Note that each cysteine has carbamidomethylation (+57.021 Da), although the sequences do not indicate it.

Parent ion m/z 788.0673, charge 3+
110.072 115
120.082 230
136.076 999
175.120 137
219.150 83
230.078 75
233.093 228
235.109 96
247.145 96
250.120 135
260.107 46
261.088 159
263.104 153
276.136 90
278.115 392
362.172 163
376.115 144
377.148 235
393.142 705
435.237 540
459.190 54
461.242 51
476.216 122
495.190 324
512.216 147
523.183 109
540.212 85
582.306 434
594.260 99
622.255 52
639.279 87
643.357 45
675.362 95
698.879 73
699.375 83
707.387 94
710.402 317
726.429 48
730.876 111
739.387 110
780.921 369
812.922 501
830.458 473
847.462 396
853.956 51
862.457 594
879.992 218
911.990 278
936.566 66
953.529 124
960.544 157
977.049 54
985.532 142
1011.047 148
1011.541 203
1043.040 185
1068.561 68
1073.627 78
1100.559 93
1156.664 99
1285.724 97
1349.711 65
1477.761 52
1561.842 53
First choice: YNDFVVFQEM[+15.9949]LLHKFPYR
Confidence: 99%
Modified residues: oxidation on M10
Calculated mass: 2361.1616 Da
Mass error: +7.8 ppm
Observed mass: 2361.180 Da
Stretches of unproven order: Y1-N2, E9-M10, P16-Y17
Peak labels: 136.076 immonium Y | 393.142 b3 | 862.457 y13^2 | 435.237 y3 | 812.922 y12^2 | 830.458 y13-64^2 | 582.306 y4 | 847.462 y6 | 278.115 b2 | 780.921 y12-64^2 | 710.402 y5 | 911.990 y14^2 | 377.148 int(NDF) | 120.082 immonium F | 879.992 y14-64^2 | 1011.541 y16-64^2+i | 1043.040 y16^2 | 362.172 int(DFV) | 261.088 b2-17 | 960.544 y7 | 263.104 int(DF) | 1011.047 y16-64^2 | 512.216 a4 | 376.115 b3-17 | 985.532 y15^2 | 175.120 y1 | 250.120 a2 | 953.529 y15-64^2 | 476.216 int(NDFV) | 110.072 immonium H | 730.876 y11-17^2 | 739.387 y11^2 | 523.183 b4-17 | 1156.664 y9-64 | 247.145 int(FV) | 235.109 int(DF-28) | 675.362 y10^2 | 707.387 y11-64^2 | 276.136 int(FQ) | 639.279 b5 | 540.212 b4 | 219.150 int(FV-28) | 1073.627 y8 | 230.078 int(ND) | 1349.711 y10 | 622.255 b5-17 | 1477.761 y11 | 461.242 int(DFVV) | 260.107 b2-18 | 643.357 y10-64^2

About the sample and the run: This one is from Homo sapiens. The proteins were cleaved with trypsin. These are HCD spectra.